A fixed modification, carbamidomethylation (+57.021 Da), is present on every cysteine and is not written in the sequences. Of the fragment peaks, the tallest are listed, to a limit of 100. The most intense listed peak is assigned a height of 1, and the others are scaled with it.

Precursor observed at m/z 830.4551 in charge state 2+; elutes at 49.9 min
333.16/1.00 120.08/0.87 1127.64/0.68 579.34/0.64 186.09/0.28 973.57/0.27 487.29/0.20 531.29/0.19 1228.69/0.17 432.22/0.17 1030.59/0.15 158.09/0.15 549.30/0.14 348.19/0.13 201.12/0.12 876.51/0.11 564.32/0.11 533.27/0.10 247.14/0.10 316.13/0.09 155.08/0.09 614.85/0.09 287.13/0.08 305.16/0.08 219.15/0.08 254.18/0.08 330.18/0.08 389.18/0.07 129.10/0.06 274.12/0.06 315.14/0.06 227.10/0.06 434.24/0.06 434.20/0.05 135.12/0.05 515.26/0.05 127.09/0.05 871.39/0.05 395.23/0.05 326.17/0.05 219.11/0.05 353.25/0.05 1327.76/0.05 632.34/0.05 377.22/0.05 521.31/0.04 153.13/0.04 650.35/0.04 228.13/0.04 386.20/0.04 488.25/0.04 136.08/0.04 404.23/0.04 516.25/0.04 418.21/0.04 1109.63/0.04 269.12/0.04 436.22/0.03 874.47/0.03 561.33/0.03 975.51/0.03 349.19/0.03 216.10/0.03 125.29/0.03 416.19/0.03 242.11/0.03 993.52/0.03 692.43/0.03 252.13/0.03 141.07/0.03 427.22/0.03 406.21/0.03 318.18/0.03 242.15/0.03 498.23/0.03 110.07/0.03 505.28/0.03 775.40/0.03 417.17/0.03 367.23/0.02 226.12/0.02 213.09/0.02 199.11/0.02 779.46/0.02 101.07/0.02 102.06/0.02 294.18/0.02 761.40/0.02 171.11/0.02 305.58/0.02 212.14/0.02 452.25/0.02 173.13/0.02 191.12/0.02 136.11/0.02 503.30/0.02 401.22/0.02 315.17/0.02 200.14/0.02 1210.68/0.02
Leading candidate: NAFVTPGPPSIPEVTK[Label:13C(6)] 0.99
Modified residues: a heavy SILAC label on K16
Molecular formula: C70[13C]6H120N18O23
Calculated monoisotopic mass: 1658.8975 Da
Cleavages seen: 13 of 15
Protein match: Titin (Ttn, A2ASS6)
Position in protein: 28850-28865
Taxon: Mus musculus
Precursor neutral mass: 1658.896 Da
Order taken from the database: N1-A2, P12-E13
Fragment matches:
* 153.13 = y1
* 254.18 = y2
* 353.25 = y3
* 579.34 = y5
* 692.43 = y6
* 779.46 = y7
* 876.51 = y8
* 973.57 = y9
* 487.29 = y9^2
* 1030.59 = y10
* 1127.64 = y11
* 564.32 = y11^2
* 1228.69 = y12
* 614.85 = y12^2
* 1327.76 = y13
* 186.09 = b2
* 333.16 = b3
* 432.22 = b4
* 533.27 = b5
* 135.12 = y1-H2O
* 136.11 = y1-NH3
* 561.33 = y5-H2O
* 1109.63 = y11-H2O
* 1210.68 = y12-H2O
* 315.14 = b3-H2O
* 316.13 = b3-NH3
* 515.26 = b5-H2O
* 516.25 = b5-NH3
* 158.09 = a2
* 305.16 = a3
* 404.23 = a4
* 505.28 = a5
* 127.09 = internal PG-CO
* 155.08 = internal PG
* 171.11 = internal TP-CO
* 173.13 = internal VT-CO
* 191.12 = internal AF-CO
* 199.11 = internal TP
* 201.12 = internal VT
* 219.11 = internal AF
* 219.15 = internal FV-CO
* 227.10 = internal PE
* 247.14 = internal FV
* 252.13 = internal PGP
* 318.18 = internal AFV
* 326.17 = internal PEV
* 330.18 = internal FVT-H2O
* 348.19 = internal FVT
* 349.19 = internal PGPP
* 395.23 = internal PPSI
* 427.22 = internal SIPE
* 436.22 = internal PGPPS
* 549.30 = internal PGPPSI
* 102.06 = E immonium
* 120.08 = F immonium

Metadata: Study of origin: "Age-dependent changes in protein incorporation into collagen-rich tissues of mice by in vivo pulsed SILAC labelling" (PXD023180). Sample: Mus musculus. Recorded for this sample: treatment: pulsed SILAC heavy lysine diet. The peptides come from proteins digested with trypsin. Peptide fragmentation: HCD.